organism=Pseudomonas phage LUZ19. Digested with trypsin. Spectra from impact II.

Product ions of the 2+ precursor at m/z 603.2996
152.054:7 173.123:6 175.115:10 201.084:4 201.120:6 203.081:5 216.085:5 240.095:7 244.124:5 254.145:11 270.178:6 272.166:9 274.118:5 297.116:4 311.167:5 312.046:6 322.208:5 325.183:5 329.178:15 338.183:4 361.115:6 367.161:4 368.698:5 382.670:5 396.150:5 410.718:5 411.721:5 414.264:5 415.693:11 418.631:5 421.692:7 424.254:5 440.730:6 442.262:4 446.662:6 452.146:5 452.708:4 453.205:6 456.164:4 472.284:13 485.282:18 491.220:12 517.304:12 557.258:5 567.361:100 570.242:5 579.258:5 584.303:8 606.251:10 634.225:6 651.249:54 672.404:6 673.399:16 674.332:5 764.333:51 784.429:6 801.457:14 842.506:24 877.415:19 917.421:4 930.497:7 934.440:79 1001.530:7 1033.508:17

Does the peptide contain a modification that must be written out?
Reportable modification: yes; carbamidomethylation on C7.

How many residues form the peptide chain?
The peptide is 11 residues long.

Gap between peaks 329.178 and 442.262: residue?
Delta = 113.084; match: leucine or isoleucine (L/I) (residue mass 113.084).

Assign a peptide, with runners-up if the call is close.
{"ATVGLIC[+57.0215]NSDR": 0.99}

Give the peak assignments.
y8 = 934.440, y5 = 651.249, y6 = 764.333, y7 = 877.415, y9 = 1033.508, b4 = 329.178, y4 = 491.220, b3-H2O = 254.145, internal VGL = 270.178, y5-NH3 = 634.225, b5-H2O = 424.254, b4-H2O = 311.167, y6++ = 382.670, b5 = 442.262, y8-NH3 = 917.421